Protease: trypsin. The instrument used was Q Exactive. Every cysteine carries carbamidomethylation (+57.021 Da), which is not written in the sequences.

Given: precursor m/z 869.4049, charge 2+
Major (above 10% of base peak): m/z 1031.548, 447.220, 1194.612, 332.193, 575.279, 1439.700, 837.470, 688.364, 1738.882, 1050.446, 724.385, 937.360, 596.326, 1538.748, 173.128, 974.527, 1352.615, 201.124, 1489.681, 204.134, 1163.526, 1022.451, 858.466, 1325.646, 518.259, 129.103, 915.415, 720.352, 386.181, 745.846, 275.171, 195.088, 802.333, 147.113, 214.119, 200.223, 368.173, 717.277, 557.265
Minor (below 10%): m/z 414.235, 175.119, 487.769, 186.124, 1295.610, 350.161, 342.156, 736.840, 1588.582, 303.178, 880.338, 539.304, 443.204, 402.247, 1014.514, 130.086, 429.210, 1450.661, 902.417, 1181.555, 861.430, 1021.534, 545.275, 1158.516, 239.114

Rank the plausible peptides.
- FTHGNCYGIIGAN(+0.98)GAGK | 0.99

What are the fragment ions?
y1 = 147.11, y2 = 204.13, y3 = 275.17, y4 = 332.19, y5 = 447.22, y6 = 518.26, y7 = 575.28, y8 = 688.36, y10 = 858.47, y11 = 1021.53, y12 = 1181.56, y13 = 1295.61, y14 = 1352.62, y15 = 1489.68, b3 = 386.18, b4 = 443.20, b6 = 717.28, b7 = 880.34, b8 = 937.36, b9 = 1050.45, b10 = 1163.53, y1-18 = 129.10, y1-17 = 130.09, y2-18 = 186.12, y15-17(2+) = 736.84, b3-18 = 368.17, a9 = 1022.45, internal HG = 195.09, internal TH = 239.11

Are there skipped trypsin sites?
No, none.

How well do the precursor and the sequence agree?
Theoretical m/z = 869.4043, thus error = +0.7 ppm.

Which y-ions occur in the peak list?
y1, y2, y3, y4, y5, y6, y7, y8, y10, y11, y12, y13, y14 and y15.

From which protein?
Probable ATP-binding protein YbiT (FUT82_16520, A0AAE6M8D2, Treponema phagedenis), residues 24 to 40 (shared; other genes: 1).